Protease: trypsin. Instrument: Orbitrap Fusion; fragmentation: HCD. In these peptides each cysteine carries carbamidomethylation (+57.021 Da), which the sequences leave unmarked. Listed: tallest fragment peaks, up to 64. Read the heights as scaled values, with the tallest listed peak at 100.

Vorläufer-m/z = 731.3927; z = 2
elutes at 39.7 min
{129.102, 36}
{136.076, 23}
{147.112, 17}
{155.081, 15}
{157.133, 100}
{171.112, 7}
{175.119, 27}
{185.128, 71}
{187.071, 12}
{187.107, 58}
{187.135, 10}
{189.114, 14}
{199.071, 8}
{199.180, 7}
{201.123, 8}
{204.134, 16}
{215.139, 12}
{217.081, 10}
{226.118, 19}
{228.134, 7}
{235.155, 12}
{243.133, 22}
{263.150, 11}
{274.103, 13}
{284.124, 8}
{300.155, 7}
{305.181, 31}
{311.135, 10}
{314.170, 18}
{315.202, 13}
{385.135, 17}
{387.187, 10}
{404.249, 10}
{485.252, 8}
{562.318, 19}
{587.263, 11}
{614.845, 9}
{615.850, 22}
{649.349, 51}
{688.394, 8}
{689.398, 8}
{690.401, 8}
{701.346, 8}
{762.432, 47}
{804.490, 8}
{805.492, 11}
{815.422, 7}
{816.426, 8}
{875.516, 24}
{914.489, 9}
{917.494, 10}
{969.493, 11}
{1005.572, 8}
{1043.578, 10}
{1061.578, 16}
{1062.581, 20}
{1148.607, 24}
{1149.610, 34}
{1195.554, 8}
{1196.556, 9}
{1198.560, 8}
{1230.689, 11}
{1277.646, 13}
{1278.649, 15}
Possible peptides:
* ALESGEIISGTVTGK | 99%
Modifications: none; Share of listed intensity explained: 63%; Precursor neutral mass: 1460.771 Da
Fragment ions:
y1-H2O	129.102
y1	147.112
a2	157.133
b2	185.128
int(GE)	187.071
y2-NH3	187.107
int(ES-H2O)	199.071
int(IS)	201.123
y2	204.134
int(LE-CO)	215.139
int(ES)	217.081
int(LE)	243.133
int(ESG)	274.103
int(GEI)	300.155
y3	305.181
b3	314.170
int(LESG)	387.187
y4	404.249
y6	562.318
b6	587.263
y7	649.349
y8	762.432
y9	875.516
y11-H2O	1043.578
y11	1061.578
y11 iso1	1062.581
y12	1148.607
y13	1277.646
y13 iso1	1278.649